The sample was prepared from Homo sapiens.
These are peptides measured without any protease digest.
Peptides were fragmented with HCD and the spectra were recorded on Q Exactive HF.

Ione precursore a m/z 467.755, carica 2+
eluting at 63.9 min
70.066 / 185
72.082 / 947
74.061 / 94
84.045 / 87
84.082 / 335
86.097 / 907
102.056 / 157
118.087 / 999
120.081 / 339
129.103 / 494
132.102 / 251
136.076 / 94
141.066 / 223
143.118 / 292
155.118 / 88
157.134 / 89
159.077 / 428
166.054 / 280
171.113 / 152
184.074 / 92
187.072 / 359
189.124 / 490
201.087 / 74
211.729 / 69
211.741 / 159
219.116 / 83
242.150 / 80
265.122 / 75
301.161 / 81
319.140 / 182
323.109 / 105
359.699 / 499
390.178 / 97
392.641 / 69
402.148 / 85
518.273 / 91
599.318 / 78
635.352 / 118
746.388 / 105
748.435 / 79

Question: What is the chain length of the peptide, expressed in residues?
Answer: It contains 9 residues.

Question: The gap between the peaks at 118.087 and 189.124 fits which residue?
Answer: The gap is 71.037, which matches alanine (A), residue mass 71.037.

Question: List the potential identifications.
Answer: GELKNGFAV
Reliability: very strong

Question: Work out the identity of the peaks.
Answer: 72.082 immonium V; 84.045 immonium E-18; 84.082 immonium K-17; 86.097 immonium L/I; 102.056 immonium E; 118.087 y1; 120.081 immonium F; 159.077 a2; 171.113 y2-18; 187.072 b2; 189.124 y2; 319.140 internal NGF; 390.178 internal NGFA; 599.318 b6; 635.352 y6; 746.388 b7; 748.435 y7

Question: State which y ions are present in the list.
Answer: y1, y2, y6 and y7.

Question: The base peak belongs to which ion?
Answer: m/z 118.087 is assigned as y1, that is, the last residue (V), charge 1+.

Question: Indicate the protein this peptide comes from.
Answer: Histone deacetylase 9 (HDAC9, Q9UKV0), residues 768 to 776 (shared; other genes: 1).

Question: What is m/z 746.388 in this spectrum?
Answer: It is b7 at m/z 746.388: the first 7 residues (GELKNGF), charge 1+.